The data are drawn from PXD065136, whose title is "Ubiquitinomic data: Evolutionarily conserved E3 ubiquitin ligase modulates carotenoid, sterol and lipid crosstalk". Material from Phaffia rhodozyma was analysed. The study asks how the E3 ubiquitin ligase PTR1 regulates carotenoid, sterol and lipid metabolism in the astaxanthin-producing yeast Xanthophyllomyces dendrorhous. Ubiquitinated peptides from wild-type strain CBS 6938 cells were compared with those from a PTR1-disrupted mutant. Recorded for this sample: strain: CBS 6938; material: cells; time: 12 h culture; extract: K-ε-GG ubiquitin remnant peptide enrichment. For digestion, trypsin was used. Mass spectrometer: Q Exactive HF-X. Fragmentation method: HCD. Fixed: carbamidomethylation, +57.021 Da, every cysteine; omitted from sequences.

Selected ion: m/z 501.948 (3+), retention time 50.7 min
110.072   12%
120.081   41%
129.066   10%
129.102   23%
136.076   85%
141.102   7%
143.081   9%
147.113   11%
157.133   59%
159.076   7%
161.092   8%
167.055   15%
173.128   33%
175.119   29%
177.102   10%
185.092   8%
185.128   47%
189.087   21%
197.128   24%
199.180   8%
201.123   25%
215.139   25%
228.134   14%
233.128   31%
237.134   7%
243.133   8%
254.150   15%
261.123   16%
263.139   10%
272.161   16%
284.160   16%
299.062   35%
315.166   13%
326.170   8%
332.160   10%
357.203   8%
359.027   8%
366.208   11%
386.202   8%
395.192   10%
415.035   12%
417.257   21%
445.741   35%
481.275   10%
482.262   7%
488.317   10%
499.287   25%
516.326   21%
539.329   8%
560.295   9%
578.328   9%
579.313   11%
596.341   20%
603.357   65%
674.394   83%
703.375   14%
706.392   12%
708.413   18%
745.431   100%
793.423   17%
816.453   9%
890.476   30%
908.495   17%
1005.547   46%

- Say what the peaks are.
  y1 +R at 175.119, y2 +K(+114.04) at 417.257, y3 +V at 516.326, y4 +S at 603.357, y5 +A at 674.394, y6 +A at 745.431, y7 +Y at 908.495, y8 +P at 1005.547, y9²⁺ +N at 560.295, b2 +LA at 185.128, b3 +S at 272.161, b5 +LN at 499.287, b6 +P at 596.341, y7-H2O at 890.476, y7-H2O²⁺ at 445.741, b3-H2O at 254.150, b5-H2O at 481.275, b5-NH3 at 482.262, b6-H2O at 578.328, b6-NH3 at 579.313, a2 at 157.133, AA internal at 143.081, AS internal at 159.076, SL-CO internal at 173.128, SL internal at 201.123, LN internal at 228.134, PY-CO internal at 233.128, PY internal at 261.123, SLN internal at 315.166, PYA internal at 332.160, ASLN internal at 386.202, imm(Y) at 136.076

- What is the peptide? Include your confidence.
  LASLNPYAASVK(+114.04)R
Est. probability: 0.99